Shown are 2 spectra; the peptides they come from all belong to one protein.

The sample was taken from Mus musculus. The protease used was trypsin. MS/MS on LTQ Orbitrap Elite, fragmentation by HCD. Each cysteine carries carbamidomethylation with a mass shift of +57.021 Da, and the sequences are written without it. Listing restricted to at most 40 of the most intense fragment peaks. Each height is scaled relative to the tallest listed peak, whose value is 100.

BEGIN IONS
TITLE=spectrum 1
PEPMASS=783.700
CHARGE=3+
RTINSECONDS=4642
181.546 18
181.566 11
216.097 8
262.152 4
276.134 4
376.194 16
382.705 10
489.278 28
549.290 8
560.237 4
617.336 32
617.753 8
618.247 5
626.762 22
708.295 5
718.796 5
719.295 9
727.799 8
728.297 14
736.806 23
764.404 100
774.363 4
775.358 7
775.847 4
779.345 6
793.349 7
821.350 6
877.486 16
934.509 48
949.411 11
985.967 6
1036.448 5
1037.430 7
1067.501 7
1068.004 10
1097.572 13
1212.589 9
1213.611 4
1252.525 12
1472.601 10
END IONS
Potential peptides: {"TNYNRGDQSTDYGIFQINSR": "very high"}
Marked peaks:
216.097  b2
262.152  y2
276.134  internal-FQ
376.194  y3
382.705  y6²⁺
489.278  y4
549.290  y9²⁺
617.336  y5
617.753  b11-H2O²⁺
618.247  b11-NH3²⁺
626.762  b11²⁺
708.295  b12²⁺
727.799  b13-H2O²⁺
728.297  b13-NH3²⁺
736.806  b13²⁺
764.404  y6
793.349  b14²⁺
821.350  b7
877.486  y7
934.509  y8
949.411  b8
985.967  y17²⁺
1036.448  b9
1067.501  y18²⁺
1068.004  y18²⁺ iso1
1097.572  y9
1212.589  y10
1252.525  b11
1472.601  b13

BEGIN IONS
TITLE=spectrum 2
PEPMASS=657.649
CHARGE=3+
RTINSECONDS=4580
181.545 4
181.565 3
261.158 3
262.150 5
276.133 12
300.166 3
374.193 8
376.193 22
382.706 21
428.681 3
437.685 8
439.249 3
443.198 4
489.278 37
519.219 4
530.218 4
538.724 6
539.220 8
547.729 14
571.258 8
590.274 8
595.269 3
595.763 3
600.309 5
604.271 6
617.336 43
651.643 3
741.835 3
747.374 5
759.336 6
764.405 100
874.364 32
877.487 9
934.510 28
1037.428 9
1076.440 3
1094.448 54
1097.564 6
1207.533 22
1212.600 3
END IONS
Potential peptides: {"NRGDQSTDYGIFQINSR": "very high"}
Marked peaks:
261.158  internal-IF
262.150  y2
276.133  internal-FQ
300.166  y5-H2O²⁺
374.193  y6-NH3²⁺
376.193  y3
382.706  y6²⁺
428.681  b8-H2O²⁺
437.685  b8²⁺
439.249  y7²⁺
443.198  b4
489.278  y4
519.219  b9²⁺
538.724  b10-H2O²⁺
539.220  b10-NH3²⁺
547.729  b10²⁺
571.258  b5
595.269  b11-H2O²⁺
595.763  b11-NH3²⁺
600.309  y5-NH3
604.271  b11²⁺
617.336  y5
651.643  prec-H2O³⁺
741.835  b13²⁺
747.374  y6-NH3
759.336  b7
764.405  y6
874.364  b8
877.487  y7
934.510  y8
1037.428  b9
1076.440  b10-H2O
1094.448  b10
1097.564  y9
1207.533  b11
1212.600  y10

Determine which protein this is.
Lysozyme C-2 (Lyz2, P08905).

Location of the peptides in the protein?
TNYNRGDQSTDYGIFQINSR (61-80), NRGDQSTDYGIFQINSR (64-80).

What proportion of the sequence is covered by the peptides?
In residues: 20 of 148, or 14%.